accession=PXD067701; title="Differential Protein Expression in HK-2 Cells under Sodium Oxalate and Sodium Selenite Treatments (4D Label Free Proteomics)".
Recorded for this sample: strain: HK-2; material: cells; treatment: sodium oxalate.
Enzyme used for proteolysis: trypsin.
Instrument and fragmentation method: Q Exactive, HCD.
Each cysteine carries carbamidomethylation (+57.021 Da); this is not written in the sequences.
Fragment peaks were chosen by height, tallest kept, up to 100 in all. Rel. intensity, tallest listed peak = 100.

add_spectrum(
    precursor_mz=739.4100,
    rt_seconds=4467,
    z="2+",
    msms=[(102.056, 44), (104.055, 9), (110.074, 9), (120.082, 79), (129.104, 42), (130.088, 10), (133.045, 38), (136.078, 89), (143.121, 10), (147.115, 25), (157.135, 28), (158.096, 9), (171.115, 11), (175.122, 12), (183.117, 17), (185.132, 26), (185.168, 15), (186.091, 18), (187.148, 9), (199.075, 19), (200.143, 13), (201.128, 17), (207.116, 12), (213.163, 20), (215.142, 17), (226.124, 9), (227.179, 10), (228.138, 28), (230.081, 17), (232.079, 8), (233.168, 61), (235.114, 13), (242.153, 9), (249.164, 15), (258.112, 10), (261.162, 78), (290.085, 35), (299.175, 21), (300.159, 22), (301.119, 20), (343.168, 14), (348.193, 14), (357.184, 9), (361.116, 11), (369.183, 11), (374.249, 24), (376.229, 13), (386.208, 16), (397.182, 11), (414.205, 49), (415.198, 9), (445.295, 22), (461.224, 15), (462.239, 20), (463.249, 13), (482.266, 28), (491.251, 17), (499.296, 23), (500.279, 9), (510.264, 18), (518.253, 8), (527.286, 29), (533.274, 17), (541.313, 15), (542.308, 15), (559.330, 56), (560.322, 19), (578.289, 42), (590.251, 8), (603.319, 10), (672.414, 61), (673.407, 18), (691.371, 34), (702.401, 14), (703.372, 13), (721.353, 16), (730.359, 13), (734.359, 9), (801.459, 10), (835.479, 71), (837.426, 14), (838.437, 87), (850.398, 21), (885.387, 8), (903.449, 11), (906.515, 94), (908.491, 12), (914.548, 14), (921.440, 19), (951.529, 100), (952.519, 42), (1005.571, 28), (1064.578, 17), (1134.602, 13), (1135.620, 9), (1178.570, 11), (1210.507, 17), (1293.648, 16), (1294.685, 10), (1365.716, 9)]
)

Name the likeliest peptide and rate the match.
1. IADNIIFLSDQTK - secure, 99%

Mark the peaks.
951.53 = y8, 838.44 = y7, 120.08 = immonium F, 414.21 = b4, 129.10 = y1-H2O, 578.29 = y5, 691.37 = y6, 527.29 = b5, 157.14 = a2, 185.13 = b2, 147.12 = y1, 374.25 = int(IIF), 499.30 = a5, 300.16 = b3, 301.12 = int(ADN), 510.26 = b5-NH3, 491.25 = y4, 386.21 = a4, 343.17 = int(DNI), 376.23 = y3, 397.18 = b4-NH3, 130.09 = y1-NH3